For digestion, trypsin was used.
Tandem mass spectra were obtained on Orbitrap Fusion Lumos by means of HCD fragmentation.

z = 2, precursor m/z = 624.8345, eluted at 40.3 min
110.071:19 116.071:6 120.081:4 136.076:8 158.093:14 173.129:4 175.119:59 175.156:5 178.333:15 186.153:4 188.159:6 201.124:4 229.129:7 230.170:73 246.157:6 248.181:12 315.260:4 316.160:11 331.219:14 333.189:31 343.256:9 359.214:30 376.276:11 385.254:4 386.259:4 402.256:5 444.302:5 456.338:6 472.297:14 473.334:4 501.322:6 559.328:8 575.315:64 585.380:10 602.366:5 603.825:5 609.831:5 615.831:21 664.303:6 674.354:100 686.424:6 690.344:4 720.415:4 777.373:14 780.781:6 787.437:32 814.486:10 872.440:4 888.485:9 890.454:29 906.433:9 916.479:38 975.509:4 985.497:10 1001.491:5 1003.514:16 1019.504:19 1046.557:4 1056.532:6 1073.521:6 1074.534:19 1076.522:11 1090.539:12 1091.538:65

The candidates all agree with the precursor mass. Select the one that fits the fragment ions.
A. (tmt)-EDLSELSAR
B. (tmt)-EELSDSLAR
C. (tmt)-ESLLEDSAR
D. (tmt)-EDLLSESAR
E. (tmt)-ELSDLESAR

Answer E: (tmt)-ELSDLESAR. The matched b and y ions number 10 for A, 6 for B, 10 for C, 9 for D and 14 for E.

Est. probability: 99%
Fragment ions: 158.093 -> y1-NH3+; 173.129 -> internal LS-CO; 175.119 -> y1+; 201.124 -> internal LS; 229.129 -> y2-NH3+; 230.170 -> tag ion; 246.157 -> y2+; 316.160 -> y3-NH3+; 331.219 -> a1+; 333.189 -> y3+; 359.214 -> b1+; 444.302 -> a2+; 472.297 -> b2+; 559.328 -> b3+; 575.315 -> y5+; 615.831 -> precursor-H2O++; 674.354 -> b4+; 690.344 -> y6+; 777.373 -> y7+; 787.437 -> b5+; 872.440 -> y8-H2O+; 888.485 -> a6+; 890.454 -> y8+; 916.479 -> b6+; 985.497 -> b7-H2O+; 1003.514 -> b7+; 1056.532 -> b8-H2O+